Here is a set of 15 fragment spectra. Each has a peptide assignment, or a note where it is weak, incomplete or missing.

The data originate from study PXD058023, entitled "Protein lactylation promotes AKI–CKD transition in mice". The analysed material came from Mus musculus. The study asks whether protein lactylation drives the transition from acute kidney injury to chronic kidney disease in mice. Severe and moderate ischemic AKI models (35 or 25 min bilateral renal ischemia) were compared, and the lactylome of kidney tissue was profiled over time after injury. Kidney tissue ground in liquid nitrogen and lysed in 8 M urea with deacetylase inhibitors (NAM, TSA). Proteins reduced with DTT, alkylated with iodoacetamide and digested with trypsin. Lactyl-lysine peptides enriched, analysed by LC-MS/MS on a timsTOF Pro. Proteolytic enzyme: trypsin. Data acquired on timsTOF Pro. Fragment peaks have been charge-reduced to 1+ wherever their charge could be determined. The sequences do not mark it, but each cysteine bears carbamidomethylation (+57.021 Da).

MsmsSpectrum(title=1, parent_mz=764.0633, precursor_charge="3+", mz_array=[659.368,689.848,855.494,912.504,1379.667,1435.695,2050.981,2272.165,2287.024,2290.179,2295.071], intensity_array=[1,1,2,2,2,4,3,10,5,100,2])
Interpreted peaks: 659.368 is y5, 855.494 is y7, 912.504 is y8, 689.848 is b11^2, 1435.695 is b12, 2290.179 is parent
Possible peptides:
#1 EAHLK[+86.0368]HTAFQEGPVLELER [30%]

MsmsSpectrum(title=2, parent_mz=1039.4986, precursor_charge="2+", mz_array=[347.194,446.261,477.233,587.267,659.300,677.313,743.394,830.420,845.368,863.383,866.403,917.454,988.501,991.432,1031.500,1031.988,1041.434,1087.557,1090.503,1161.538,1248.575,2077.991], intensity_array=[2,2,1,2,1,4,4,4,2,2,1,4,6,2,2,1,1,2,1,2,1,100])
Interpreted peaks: 347.194 is y3, 446.261 is y4, 743.394 is y7, 830.420 is y8, 917.454 is y9, 988.501 is y10, 1087.557 is y11, 477.233 is b3, 677.313 is b5, 863.383 is b7, 991.432 is b8, 1090.503 is b9, 1161.538 is b10, 1248.575 is b11, 866.403 is b16^2, 659.300 is b5-H2O, 845.368 is b7-H2O, 2077.991 is parent
Possible peptides:
#1 EFK[+72.0211]EAGEQVASSPAEVAEK [75%]

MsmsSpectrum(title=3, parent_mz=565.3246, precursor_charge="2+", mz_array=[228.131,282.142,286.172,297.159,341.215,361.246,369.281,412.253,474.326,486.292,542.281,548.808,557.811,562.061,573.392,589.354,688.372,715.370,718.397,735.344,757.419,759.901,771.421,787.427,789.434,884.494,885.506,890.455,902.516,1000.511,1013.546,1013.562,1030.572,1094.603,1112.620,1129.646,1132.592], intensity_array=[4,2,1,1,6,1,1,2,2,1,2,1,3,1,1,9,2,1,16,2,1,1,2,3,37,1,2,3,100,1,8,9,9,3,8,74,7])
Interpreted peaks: 361.246 is y2, 474.326 is y3, 589.354 is y4, 718.397 is y5, 789.434 is y6, 902.516 is y7, 1030.572 is y8, 228.131 is b2, 341.215 is b3, 412.253 is b4, 286.172 is y4-H2O^2, 771.421 is y6-H2O, 884.494 is y7-H2O, 1013.546 is y8-NH3, 1129.646 is parent
Possible peptides:
#1 VQLAEDLK[+86.0368]K [90%]
Mass error: -3.9 ppm
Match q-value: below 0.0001
Order not fixed by the main ion series: K8-K9

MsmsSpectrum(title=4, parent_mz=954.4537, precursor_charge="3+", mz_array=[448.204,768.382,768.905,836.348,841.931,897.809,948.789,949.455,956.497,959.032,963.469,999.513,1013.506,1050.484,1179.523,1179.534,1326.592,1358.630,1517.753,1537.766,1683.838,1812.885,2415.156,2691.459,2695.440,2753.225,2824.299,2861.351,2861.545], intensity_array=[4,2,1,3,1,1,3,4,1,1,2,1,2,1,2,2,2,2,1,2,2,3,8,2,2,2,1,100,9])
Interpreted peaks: 448.204 is y4, 836.348 is y7, 1050.484 is y8, 1179.523 is y9, 1326.592 is y10, 963.469 is b9, 768.382 is b14^2, 841.931 is b15^2, 1013.506 is b17^2, 1517.753 is b14-H2O, 948.789 is parent-NH3^3, 2861.351 is parent
Possible peptides:
#1 YVRPGGGFEPNFTLFEK[+86.0368]CEVN[+0.9840]GEK [40%]

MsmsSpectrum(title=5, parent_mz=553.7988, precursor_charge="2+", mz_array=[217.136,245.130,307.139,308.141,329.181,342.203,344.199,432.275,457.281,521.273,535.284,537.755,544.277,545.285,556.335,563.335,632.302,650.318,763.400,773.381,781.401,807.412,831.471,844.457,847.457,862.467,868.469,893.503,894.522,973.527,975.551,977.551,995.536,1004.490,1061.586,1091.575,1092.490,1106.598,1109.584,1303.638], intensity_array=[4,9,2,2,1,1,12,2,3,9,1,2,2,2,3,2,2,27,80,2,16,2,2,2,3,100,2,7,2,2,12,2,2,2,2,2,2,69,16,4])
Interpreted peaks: 307.139 is y2, 521.273 is y3, 650.318 is y4, 763.400 is y5, 862.467 is y6, 975.551 is y7, 245.130 is b2, 344.199 is b3, 457.281 is b4, 632.302 is y4-H2O, 844.457 is y6-H2O, 217.136 is a2, 545.285 is parent-NH3^2, 342.203 is VIE internal, 556.335 is VIEK[+86.0368] internal
Possible peptides:
#1 MLVIEK[+86.0368]CK [90%]
Mass error: -4.1 ppm
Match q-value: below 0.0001
Order not fixed by the main ion series: C7-K8

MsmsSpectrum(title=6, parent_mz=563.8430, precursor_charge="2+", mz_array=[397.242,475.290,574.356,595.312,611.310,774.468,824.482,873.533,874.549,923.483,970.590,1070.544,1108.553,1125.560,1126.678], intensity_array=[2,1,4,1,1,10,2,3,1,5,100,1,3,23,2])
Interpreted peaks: 475.290 is y4, 574.356 is y5, 774.468 is y6, 873.533 is y7, 970.590 is y8, 1126.678 is parent, 397.242 is PVK[+72.0211] internal
Possible peptides:
#1 GVPVK[+72.0211]VTNIK [75%]

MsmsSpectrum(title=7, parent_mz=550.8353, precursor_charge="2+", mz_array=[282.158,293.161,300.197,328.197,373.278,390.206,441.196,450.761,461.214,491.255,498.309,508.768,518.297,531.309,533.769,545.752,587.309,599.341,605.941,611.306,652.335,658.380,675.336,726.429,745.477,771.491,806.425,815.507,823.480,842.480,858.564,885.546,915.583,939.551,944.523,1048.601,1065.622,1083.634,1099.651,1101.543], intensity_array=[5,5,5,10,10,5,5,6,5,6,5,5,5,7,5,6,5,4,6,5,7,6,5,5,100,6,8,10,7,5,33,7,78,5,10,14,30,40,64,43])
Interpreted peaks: 373.278 is y3, 745.477 is y6, 858.564 is y7, 915.583 is y8, 823.480 is b8-H2O
Possible peptides:
#1 GQGIGTK[+86.0368]IIK [35%]

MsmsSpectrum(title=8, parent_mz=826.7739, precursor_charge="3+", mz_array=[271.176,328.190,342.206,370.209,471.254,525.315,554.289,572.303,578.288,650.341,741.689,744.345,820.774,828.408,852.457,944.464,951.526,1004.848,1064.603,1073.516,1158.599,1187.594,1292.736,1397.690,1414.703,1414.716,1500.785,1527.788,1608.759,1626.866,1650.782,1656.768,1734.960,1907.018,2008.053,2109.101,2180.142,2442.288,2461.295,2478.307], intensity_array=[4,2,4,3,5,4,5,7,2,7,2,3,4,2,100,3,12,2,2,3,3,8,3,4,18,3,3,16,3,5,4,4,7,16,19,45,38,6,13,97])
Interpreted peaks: no ion series assigned
Possible peptides: no reliable match

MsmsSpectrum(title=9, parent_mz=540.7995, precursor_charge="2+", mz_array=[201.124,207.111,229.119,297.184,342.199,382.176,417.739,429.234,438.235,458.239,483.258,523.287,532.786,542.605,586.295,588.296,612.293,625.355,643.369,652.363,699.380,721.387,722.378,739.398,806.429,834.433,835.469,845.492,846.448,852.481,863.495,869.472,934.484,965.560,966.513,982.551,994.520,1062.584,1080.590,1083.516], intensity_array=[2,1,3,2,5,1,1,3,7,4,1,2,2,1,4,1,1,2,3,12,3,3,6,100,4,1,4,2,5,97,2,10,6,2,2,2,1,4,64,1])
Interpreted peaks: 438.235 is y3, 652.363 is y4, 739.398 is y5, 852.481 is y6, 965.560 is y7, 229.119 is b2, 342.199 is b3, 429.234 is b4, 643.369 is b5, 806.429 is b6, 934.484 is b7, 721.387 is y5-H2O, 722.378 is y5-NH3, 835.469 is y6-NH3, 417.739 is y6-H2O^2, 625.355 is b5-H2O, 201.124 is a2, 1080.590 is parent
Possible peptides:
#1 DLISK[+86.0368]YQK [90%]
Mass error: -1.7 ppm
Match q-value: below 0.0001
Order not fixed by the main ion series: none

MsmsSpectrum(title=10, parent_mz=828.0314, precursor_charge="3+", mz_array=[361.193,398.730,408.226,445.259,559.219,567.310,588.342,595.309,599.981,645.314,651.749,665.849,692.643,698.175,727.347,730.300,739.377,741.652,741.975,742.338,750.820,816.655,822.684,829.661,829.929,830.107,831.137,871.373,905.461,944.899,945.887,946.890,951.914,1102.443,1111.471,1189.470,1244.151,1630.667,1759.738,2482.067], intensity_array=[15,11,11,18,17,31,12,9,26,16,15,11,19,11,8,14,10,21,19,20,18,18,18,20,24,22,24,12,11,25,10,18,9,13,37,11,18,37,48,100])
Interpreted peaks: 730.300 is y5, 1189.470 is y9, 750.820 is y11^2, 944.899 is y14^2, 1111.471 is y16^2, 408.226 is b3, 1102.443 is y16-H2O^2
Possible peptides:
#1 LFFWMQEPK[+86.0368]TDQDEEHCR [35%]

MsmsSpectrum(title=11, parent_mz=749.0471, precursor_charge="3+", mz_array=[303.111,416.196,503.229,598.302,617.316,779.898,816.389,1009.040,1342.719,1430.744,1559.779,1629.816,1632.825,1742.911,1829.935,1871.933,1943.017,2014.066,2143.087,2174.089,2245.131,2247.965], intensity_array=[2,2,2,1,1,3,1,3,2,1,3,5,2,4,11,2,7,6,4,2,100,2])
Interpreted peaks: 1342.719 is y11, 779.898 is y13^2, 1629.816 is y14, 1742.911 is y15, 1829.935 is y16, 1943.017 is y17, 2014.066 is y18, 2174.089 is y19, 303.111 is b3, 416.196 is b4, 503.229 is b5, 816.389 is b8, 598.302 is b6-H2O, 2245.131 is parent
Possible peptides:
#1 ACALSIAESCRPGDK[+86.0368]VPSIK [35%]

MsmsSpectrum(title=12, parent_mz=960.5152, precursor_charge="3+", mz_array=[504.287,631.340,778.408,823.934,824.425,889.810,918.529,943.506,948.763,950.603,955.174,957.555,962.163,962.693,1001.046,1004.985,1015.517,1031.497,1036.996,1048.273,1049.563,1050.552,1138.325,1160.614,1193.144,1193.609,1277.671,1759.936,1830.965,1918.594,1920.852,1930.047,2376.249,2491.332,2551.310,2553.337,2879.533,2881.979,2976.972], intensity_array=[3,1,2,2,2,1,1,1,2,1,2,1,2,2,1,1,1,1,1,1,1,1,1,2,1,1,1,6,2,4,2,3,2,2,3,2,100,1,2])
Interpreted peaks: 631.340 is y6, 778.408 is y7, 1049.563 is y10, 823.934 is b15^2, 1759.936 is b16, 1830.965 is b17, 1930.047 is b18, 1001.046 is b19^2, 1160.614 is b22^2, 2879.533 is parent
Possible peptides:
#1 ITLPAPNPDHVGGYK[+86.0368]LAVATFAGIENK [25%]

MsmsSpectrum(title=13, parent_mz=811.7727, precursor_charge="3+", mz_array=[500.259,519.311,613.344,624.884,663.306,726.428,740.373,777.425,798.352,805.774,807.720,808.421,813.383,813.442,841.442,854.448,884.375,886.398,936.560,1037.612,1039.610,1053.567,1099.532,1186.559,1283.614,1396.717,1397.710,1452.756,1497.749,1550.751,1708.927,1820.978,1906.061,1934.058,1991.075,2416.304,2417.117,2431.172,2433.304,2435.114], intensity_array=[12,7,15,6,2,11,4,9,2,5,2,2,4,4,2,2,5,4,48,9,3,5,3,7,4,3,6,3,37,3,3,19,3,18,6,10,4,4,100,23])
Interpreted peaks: 500.259 is y5, 613.344 is y6, 726.428 is y7, 936.560 is y9, 1037.612 is y10, 519.311 is y10^2, 1099.532 is b8, 1186.559 is b9, 1283.614 is b10, 1396.717 is b11, 1497.749 is b12, 854.448 is b14^2, 1820.978 is b15, 1934.058 is b16, 1991.075 is b17, 740.373 is b12-H2O^2, 1906.061 is a16, 805.774 is parent-H2O^3, 2433.304 is parent
Possible peptides:
#1 KSEVYYDK[+86.0368]SPLTPILLGNPGR [25%]
#2 K[+86.0368]SEVYYDKSPLTPILLGNPGR [10%]

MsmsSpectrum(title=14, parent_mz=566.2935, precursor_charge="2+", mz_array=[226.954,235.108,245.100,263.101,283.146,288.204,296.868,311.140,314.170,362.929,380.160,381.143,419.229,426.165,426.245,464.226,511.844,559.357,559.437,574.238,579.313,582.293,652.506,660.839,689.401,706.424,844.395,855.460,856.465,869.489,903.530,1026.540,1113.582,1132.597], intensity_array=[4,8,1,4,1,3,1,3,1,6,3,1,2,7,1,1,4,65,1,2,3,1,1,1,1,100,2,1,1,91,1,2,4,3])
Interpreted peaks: 288.204 is y2, 559.357 is y4, 706.424 is y5, 869.489 is y6, 263.101 is b2, 426.165 is b3, 844.395 is b6, 689.401 is y5-NH3, 235.108 is a2, 283.146 is FY-CO internal, 311.140 is FY internal, 419.229 is FGK[+86.0368] internal, 582.293 is YFGK[+86.0368] internal
Possible peptides:
#1 DFYFGK[+86.0368]LR [90%]
Mass error: -3.2 ppm
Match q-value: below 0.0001
Order not fixed by the main ion series: D1-F2, G5-K6, L7-R8

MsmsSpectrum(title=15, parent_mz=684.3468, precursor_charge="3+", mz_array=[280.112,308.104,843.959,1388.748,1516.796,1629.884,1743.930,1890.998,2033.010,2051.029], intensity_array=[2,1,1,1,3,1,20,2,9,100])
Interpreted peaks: 1388.748 is y11, 1516.796 is y12, 1629.884 is y13, 843.959 is y14^2, 1743.930 is y15, 1890.998 is y16, 308.104 is b2, 280.112 is a2, 2051.029 is parent
Possible peptides:
#1 CFGGLQK[+86.0368]VFEHSSVELK [35%]